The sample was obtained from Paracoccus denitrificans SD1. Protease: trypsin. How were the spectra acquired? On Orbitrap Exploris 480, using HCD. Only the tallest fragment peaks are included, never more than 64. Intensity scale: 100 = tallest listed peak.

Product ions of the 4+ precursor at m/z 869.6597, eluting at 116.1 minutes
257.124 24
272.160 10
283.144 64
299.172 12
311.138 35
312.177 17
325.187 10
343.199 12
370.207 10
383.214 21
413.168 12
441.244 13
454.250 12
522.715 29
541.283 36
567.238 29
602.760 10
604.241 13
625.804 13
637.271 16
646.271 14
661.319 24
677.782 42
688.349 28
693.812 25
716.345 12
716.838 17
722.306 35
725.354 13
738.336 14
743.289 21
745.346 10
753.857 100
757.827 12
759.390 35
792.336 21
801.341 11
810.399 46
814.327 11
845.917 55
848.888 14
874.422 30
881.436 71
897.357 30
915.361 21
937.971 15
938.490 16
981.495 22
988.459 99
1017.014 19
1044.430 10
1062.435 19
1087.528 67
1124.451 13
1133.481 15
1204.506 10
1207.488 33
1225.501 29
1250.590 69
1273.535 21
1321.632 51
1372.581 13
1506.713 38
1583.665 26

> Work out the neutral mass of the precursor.
(m/z − 1.00728) × 4 = 3474.610 Da.

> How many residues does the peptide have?
33 residues in total.

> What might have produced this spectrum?
FYPGEETNDATFAASLAALGQAYVNDAFSAAHR
ID confidence: 0.99

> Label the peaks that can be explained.
GQA internal 257.12 | ASL internal 272.16 | a2 283.14 | LGQ internal 299.17 | b2 311.14 | y2 312.18 | AASL internal 343.20 | ALGQ internal 370.21 | y3 383.21 | PGEE internal 413.17 | y4 454.25 | y5 541.28 | y11++ 625.80 | y12++ 661.32 | y6 688.35 | y13-H2O++ 716.35 | y13-NH3++ 716.84 | y13++ 725.35 | y14-NH3++ 745.35 | y14++ 753.86 | y7 759.39 | y15++ 810.40 | y16++ 845.92 | y8 874.42 | y17++ 881.44 | y18++ 937.97 | y19++ 981.50 | y9 988.46 | y20++ 1017.01 | y10 1087.53 | b10 1124.45 | b11-H2O 1207.49 | b11 1225.50 | y11 1250.59 | y12 1321.63 | b12 1372.58 | y14 1506.71 | b15-H2O 1583.67

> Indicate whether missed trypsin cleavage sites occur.
Zero missed sites.

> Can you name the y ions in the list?
y2, y3, y4, y5, y6, y7, y8, y9, y10, y11, y12, y13, y14, y15, y16, y17, y18, y19 and y20.

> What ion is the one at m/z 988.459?
The peak at m/z 988.459 is assigned to y9, which represents the last 9 residues (NDAFSAAHR), charge 1+.